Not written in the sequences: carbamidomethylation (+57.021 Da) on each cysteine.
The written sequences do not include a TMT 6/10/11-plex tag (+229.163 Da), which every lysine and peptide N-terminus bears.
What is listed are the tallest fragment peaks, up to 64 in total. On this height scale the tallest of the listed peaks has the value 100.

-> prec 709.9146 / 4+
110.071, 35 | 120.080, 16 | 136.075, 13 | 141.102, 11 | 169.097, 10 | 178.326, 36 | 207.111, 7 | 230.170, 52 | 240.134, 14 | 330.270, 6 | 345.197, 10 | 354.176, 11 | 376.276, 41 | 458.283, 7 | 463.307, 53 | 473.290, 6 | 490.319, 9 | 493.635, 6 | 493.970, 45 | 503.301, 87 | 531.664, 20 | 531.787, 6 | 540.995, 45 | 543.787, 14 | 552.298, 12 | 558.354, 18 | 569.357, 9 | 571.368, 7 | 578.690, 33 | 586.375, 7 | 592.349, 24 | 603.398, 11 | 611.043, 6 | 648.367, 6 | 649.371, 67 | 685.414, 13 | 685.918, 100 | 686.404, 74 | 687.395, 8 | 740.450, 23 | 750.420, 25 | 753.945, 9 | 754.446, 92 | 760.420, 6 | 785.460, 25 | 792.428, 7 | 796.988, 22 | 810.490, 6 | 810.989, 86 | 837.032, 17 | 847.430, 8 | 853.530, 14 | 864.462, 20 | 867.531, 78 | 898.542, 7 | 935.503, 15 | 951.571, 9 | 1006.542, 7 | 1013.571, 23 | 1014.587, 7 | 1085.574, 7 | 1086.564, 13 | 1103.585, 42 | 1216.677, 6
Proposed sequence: DILDVLDKHLIPAANTGESK - 99%
Elemental formula: C118[13C]12H217N28[15N]3O38
Precursor mass error: -0.8 ppm
Matched intensity: 73%
Bond coverage: 18 of 19
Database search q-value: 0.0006
Protein match: 14-3-3 protein epsilon (YWHAE, P62258)
Protein positions: 99-118
Taxon: Homo sapiens
Observed mass: 2835.629 Da
Order taken from the database: D4-V5
Fragment assignments: 110.071: imm H; 141.102: internal-PA-28; 169.097: internal-PA; 230.170: tag ion; 240.134: internal-PAA; 345.197: b1; 354.176: internal-PAAN; 376.276: y1; 458.283: b2; 463.307: y2; 473.290: internal-DK; 503.301: b9^3; 540.995: b10^3; 543.787: y9-17^2; 552.298: y9^2; 571.368: b3; 578.690: b11^3; 586.375: internal-LDK; 592.349: y3; 611.043: b12^3; 649.371: y4; 685.918: b8^2; 750.420: y5; 754.446: b9^2; 785.460: b5; 810.989: b10^2; 847.430: y6-17; 864.462: y6; 867.531: b11^2; 898.542: b6; 935.503: y7; 951.571: b13^2; 1006.542: y8; 1013.571: b7; 1085.574: y9-18; 1086.564: y9-17; 1103.585: y9; 1216.677: y10

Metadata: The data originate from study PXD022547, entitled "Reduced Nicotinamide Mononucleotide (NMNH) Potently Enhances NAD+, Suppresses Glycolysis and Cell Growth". Taxonomy: Homo sapiens. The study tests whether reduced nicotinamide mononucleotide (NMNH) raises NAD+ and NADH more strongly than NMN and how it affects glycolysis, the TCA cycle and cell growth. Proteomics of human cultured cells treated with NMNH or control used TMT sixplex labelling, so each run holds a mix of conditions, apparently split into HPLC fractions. Recorded for this sample: material: cultured cells. Proteins were cut into peptides with trypsin. Spectra were recorded on Orbitrap Fusion Lumos using HCD fragmentation.